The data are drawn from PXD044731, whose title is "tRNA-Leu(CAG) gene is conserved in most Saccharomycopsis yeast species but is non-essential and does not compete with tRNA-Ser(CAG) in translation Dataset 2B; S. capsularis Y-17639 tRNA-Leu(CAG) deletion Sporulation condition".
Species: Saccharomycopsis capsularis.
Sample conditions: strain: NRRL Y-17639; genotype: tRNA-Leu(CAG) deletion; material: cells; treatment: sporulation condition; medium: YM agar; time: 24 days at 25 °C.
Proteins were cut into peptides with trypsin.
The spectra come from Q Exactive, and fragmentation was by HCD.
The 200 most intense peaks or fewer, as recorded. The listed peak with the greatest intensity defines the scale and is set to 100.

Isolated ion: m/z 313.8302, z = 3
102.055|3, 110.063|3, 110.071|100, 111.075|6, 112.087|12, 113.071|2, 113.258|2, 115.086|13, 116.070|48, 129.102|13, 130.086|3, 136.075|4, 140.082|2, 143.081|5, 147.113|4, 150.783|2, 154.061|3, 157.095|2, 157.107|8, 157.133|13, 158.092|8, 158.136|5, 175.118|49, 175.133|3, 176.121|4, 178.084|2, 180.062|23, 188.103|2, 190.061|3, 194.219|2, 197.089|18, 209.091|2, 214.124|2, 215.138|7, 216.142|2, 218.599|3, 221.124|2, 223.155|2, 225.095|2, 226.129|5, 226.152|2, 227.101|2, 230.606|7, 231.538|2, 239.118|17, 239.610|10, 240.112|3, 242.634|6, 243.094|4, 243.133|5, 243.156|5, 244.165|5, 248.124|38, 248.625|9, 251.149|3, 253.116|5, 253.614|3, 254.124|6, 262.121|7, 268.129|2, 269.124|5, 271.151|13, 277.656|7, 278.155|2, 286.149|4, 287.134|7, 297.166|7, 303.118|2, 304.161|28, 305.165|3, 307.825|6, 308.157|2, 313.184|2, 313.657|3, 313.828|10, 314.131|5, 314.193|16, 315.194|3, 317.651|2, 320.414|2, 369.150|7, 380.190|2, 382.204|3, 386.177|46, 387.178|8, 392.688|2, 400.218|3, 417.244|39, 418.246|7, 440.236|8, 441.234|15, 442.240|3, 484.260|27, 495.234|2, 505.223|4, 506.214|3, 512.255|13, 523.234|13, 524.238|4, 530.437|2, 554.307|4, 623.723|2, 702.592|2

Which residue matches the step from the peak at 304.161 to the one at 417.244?
The residue mass of leucine or isoleucine (L/I) is 113.084, which matches the gap of 113.083.

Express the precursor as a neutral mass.
In daltons, 938.469, from (m/z − 1.00728) × 3.

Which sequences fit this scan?
RNDHLER
Assignment confidence: 99%

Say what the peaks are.
110.071 -> H immonium, 175.118 -> y1, 386.177 -> b3, 417.244 -> y3, 304.161 -> y2, 271.151 -> b2, 523.234 -> b4, 112.087 -> R-NH3 immonium, 313.828 -> precursor+++, 158.092 -> y1-NH3, 387.178 -> b3 13C, 157.107 -> y1-H2O, 262.121 -> b4++, 277.656 -> y4++, 215.138 -> internal LE-CO, 369.150 -> b3-NH3, 287.134 -> y2-NH3, 418.246 -> y3 13C, 307.825 -> precursor-H2O+++, 111.075 -> H immonium 13C, 254.124 -> b2-NH3, 243.133 -> internal LE, 253.116 -> b4-H2O++, 243.156 -> a2, 524.238 -> b4 13C, 286.149 -> y2-H2O, 505.223 -> b4-H2O, 554.307 -> y4, 176.121 -> y1 13C, 305.165 -> y2 13C, 400.218 -> y3-NH3, 506.214 -> b4-NH3, 102.055 -> E immonium, 251.149 -> internal HL, 308.157 -> precursor-H2O+++ 13C, 216.142 -> internal LE-CO 13C, 380.190 -> internal HLE, 223.155 -> internal HL-CO

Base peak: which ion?
m/z 110.071 corresponds to H immonium, i.e. the immonium ion of histidine.

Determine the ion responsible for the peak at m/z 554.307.
m/z 554.307 is labelled y4, which refers to the last 4 residues (HLER), charge 1+.